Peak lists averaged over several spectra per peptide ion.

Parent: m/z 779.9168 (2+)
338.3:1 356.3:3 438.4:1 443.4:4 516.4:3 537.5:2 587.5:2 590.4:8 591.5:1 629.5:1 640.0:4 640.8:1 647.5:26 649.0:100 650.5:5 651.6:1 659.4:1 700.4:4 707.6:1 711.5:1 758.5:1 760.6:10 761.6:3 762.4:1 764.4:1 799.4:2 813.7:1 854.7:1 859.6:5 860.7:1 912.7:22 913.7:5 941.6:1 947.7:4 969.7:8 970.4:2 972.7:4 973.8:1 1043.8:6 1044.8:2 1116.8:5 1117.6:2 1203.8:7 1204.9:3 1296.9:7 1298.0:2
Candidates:
  YVPGVALVLGFSEAH, high, 99%
PTMs: none
Calculated mass: 1557.8191 Da
Explained intensity: 88%
From protein: Vitellogenin-1 (VTG1, P87498)
Location: 1551-1565
Order taken from the database: Y1-V2, P3-V5, E13-H15
Fragment assignments:
338.3 1 unassigned
356.3 3 y3
438.4 1 unassigned
443.4 4 y4
516.4 3 b5
537.5 2 unassigned
587.5 2 b6
590.4 8 y5
591.5 1 y5 isotope
629.5 1 unassigned
640.0 4 y13-H2O^2+
640.8 1 unassigned
647.5 26 y6
649.0 100 y13^2+
650.5 5 unassigned
651.6 1 unassigned
659.4 1 unassigned
700.4 4 b7
707.6 1 unassigned
711.5 1 unassigned
758.5 1 unassigned
760.6 10 y7
761.6 3 y7 isotope
762.4 1 unassigned
764.4 1 unassigned
799.4 2 unassigned
813.7 1 unassigned
854.7 1 unassigned
859.6 5 y8
860.7 1 y8 isotope
912.7 22 b9
913.7 5 b9 isotope
941.6 1 unassigned
947.7 4 unassigned
969.7 8 b10
970.4 2 unassigned
972.7 4 y9
973.8 1 y9 isotope
1043.8 6 y10
1044.8 2 y10 isotope
1116.8 5 b11
1117.6 2 unassigned
1203.8 7 b12
1204.9 3 b12 isotope
1296.9 7 y13
1298.0 2 y13 isotope

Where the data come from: The sample derives from Gallus gallus. Precursors were fragmented using CID. Fragments were measured at unit resolution, so match them within 0.5 m/z.